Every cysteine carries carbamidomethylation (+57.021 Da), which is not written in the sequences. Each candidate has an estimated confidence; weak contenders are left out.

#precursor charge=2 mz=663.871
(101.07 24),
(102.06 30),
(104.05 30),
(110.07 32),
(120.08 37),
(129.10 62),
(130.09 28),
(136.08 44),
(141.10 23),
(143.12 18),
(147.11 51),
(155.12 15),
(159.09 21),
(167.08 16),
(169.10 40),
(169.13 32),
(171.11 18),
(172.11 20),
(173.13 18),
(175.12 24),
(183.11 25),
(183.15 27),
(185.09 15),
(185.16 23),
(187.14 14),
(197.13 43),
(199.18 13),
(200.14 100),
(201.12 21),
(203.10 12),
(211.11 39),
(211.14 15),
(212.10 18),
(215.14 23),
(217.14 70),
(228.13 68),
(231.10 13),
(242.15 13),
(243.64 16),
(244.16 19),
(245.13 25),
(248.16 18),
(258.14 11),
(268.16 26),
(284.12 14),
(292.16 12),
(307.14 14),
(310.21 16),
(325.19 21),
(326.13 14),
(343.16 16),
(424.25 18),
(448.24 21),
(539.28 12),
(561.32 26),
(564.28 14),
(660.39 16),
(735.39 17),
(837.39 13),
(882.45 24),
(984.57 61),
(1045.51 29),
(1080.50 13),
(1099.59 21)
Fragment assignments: y1+ at 147.11 | y2+ at 248.16 | y4+ at 448.24 | y5+ at 561.32 | y6+ at 660.39 | y9+ at 984.57 | y10+ at 1099.59 | b2+ at 228.13 | b3+ at 343.16 | y1-H2O+ at 129.10 | y1-NH3+ at 130.09 | b2-NH3+ at 211.11 | b3-NH3+ at 326.13 | a2+ at 200.14 | PNL internal at 325.19 | PNLV internal at 424.25 | E immonium at 102.06
Candidate sequences:
1. NLDPNLVIAETK: good
Modifications: none
Theoretical neutral mass: 1325.7191 Da
Matched intensity: 37%
Bond coverage: 7 of 11
Species: Sparus aurata
Order not fixed by the main ion series: N1-L2, P4-L6, A9-E10

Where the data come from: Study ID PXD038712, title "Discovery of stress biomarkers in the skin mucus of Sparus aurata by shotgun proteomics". Species: Sparus aurata. Experimental condition: material: skin mucus; treatment: hypoxia. The protease here was trypsin. Source instrument: Q Exactive.